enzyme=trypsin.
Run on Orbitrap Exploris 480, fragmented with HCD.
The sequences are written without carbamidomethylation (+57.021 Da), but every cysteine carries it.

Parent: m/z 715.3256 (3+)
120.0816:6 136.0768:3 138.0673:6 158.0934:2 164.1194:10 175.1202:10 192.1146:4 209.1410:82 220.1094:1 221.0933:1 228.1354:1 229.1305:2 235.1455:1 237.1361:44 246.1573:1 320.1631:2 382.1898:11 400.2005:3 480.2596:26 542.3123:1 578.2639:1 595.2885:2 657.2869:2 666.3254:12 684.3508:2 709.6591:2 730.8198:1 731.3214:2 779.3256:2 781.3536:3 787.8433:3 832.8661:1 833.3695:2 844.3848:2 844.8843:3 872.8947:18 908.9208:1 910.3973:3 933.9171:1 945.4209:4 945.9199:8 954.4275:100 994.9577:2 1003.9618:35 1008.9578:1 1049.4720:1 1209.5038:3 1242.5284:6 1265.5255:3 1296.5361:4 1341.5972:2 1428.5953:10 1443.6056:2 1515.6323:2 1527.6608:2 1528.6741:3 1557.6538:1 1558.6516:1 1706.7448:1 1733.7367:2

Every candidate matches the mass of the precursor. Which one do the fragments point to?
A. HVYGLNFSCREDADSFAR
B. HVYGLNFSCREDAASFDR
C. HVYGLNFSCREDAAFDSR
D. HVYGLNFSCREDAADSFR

HVYGLNFSCREDADSFAR, candidate A. Counting the matched b and y ions gives 18 for A, 15 for B, 15 for C and 15 for D.

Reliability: almost certain, 99%
Ions assigned:
175.1202 → y1 +R
246.1573 → y2 +A
480.2596 → y4 +SF
595.2885 → y5 +D
666.3254 → y6 +A
781.3536 → y7 +D
910.3973 → y8 +E
657.2869 → y11 2+ +SCR
730.8198 → y12 2+ +F
787.8433 → y13 2+ +N
844.3848 → y14 2+ +L
872.8947 → y15 2+ +G
954.4275 → y16 2+ +Y
1003.9618 → y17 2+ +V
237.1361 → b2 +HV
400.2005 → b3 +Y
684.3508 → b6 +GLN
832.8661 → b14 2+
158.0934 → y1-NH3
229.1305 → y2-NH3
578.2639 → y5-NH3
1049.4720 → y9-NH3
1209.5038 → y10-NH3
1296.5361 → y11-NH3
1443.6056 → y12-NH3
1557.6538 → y13-NH3
779.3256 → y13-NH3 2+
945.4209 → y16-H2O 2+
945.9199 → y16-NH3 2+
994.9577 → y17-H2O 2+
382.1898 → b3-H2O
220.1094 → b4-H2O 2+
731.3214 → b12-NH3 2+
1733.7367 → b15-H2O
209.1410 → a2
709.6591 → p-NH3 3+
221.0933 → int(YG)
228.1354 → int(LN)
320.1631 → int(VYG)
120.0816 → Imm-F
136.0768 → Imm-Y
833.3695 → b14 2+ 13C
844.8843 → y14 2+ 13C
1558.6516 → y13-NH3 13C